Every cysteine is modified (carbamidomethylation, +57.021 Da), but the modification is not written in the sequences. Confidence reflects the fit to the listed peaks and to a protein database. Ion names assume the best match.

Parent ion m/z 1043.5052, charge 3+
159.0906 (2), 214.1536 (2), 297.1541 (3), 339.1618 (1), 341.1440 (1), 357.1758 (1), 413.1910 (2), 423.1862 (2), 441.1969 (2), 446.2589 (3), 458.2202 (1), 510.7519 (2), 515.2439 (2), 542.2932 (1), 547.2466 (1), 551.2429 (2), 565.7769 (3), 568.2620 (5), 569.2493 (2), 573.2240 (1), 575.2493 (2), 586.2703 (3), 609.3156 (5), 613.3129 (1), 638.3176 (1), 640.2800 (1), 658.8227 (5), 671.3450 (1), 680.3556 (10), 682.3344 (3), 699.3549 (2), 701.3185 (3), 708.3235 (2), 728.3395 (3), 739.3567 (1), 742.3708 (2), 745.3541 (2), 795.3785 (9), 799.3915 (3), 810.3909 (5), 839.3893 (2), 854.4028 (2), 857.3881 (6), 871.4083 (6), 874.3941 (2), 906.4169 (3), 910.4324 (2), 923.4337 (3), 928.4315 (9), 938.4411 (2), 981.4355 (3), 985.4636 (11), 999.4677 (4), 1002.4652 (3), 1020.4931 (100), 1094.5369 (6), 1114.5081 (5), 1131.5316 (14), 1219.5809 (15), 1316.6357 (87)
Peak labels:
446.2589,y4
609.3156,y5 +Y
680.3556,y6 +A
795.3785,y7 +D
923.4337,y8 +Q
1020.4931,y9 +P
510.7519,y9^2
1219.5809,y11 +AQ
1316.6357,y12 +P
658.8227,y12^2
357.1758,b3 +QLD
458.2202,b4 +T
586.2703,b5 +Q
699.3549,b6 +I
999.4677,b10
906.4169,y8-NH3
1002.4652,y9-H2O
1131.5316,y10-NH3
565.7769,y10-H2O^2
871.4083,y16-H2O^2
339.1618,b3-H2O
441.1969,b4-NH3
568.2620,b5-H2O
569.2493,b5-NH3
682.3344,b6-NH3
810.3909,b7-H2O
981.4355,b10-H2O
1094.5369,b11-H2O
214.1536,a2
297.1541,int(PAQ)
341.1440,int(PQD)
159.0906,Imm-W
Candidate peptides:
* QLDTQIEGGGLKEADAWPAQPQDAYGLEK 90%
PTMs: none
Chemical formula: C137H210N36O48
Calculated monoisotopic mass: 3127.5098 Da
Precursor error: -5.1 ppm
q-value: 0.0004
Protein match: NAD-dependent epimerase/dehydratase domain-containing protein (PPAR00522_LOCUS17424, A0A7S0VEM3)
Neutral mass: 3127.494 Da
Order not shown by the fragments: Q1-D3, E7-G10, L11-W17, A19-Q20, G26-K29

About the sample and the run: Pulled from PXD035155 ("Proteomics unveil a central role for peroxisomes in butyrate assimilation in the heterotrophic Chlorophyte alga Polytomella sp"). The sample material stems from Polytomella sp. SAG 198.80. Sample details: strain: SAG 198.80; material: cells; medium: HAP medium with acetate (1 gC/L); time: exponential growth phase. Protein digestion was performed with trypsin. Which instrument? Q Exactive HF.